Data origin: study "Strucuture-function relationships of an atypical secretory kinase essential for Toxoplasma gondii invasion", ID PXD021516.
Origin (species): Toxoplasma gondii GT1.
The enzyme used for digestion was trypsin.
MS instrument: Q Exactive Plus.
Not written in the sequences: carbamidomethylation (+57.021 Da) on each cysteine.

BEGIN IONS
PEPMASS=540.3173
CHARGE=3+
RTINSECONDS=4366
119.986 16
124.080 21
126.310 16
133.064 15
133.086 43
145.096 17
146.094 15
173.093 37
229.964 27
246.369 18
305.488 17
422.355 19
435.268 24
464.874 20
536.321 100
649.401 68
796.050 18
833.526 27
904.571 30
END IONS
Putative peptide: TAVVAAMAAALITLFR
Confidence: 0.90
PTMs: none | Formula: C74H127N19O19S | Theoretical neutral mass: 1617.9276 Da | Precursor mass error: +1.5 ppm | Matched intensity: 55% | Bonds covered: 6 of 15 | Protein match: Dense granule protein GRA8 (TGGT1_254720, A0A125YYI5) | Protein positions: 227-242 | Protein's organism: Toxoplasma gondii | Neutral mass: 1617.930 Da
Marked peaks: a2 145.10 | b2 173.09 | y3 435.27 | y4 536.32 | y5 649.40 | y7 833.53 | y8 904.57